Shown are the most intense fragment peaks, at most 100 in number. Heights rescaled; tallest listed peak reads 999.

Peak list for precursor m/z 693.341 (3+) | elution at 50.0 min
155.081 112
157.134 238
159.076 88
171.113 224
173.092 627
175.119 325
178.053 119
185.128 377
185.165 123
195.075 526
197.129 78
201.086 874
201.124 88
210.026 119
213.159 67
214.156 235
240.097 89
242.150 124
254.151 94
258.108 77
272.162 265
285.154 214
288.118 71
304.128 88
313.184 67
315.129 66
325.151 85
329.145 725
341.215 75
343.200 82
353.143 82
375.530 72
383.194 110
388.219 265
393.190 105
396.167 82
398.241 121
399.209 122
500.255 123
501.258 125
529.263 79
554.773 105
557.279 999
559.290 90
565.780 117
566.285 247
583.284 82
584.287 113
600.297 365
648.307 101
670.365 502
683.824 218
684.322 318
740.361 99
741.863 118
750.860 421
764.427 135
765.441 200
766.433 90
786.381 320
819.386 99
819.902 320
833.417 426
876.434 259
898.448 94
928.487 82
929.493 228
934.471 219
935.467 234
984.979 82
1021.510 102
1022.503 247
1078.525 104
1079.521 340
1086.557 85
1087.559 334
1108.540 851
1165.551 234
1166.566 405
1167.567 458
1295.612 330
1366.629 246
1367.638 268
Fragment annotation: 175.119: y1 +R; 399.209: y3 +SH; 500.255: y4 +T; 557.279: y5 +G; 670.365: y6 +L; 833.417: y7 +Y; 934.471: y8 +T; 1021.510: y9 +S; 1078.525: y10 +G; 1165.551: y11 +S; 583.284: y11++; 201.086: b2 +AE; 329.145: b3 +Q; 529.263: b5 +LS; 600.297: b6 +A; 173.092: a2; 254.151: int LSA-H2O; 272.162: int LSA; 288.118: int AES; 343.200: int SALA; 935.467: y8 isotope
Proposed peptide: AEQLSALAESGSTYLGTSHR
How sure: 99%
Mods: none; Calculated monoisotopic mass: 2077.0076 Da; Intensity explained: 36%; Cleavages seen: 14 of 19; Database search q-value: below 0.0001; Protein: Phosphoserine aminotransferase (serC, A0A9R0P6B8); Protein positions: 28-47; Precursor neutral mass: 2077.001 Da

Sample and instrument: The sample was prepared from Amycolatopsis mediterranei S699. Sample conditions: material: cells. Digestion was done with trypsin. The measurements were made on Q Exactive.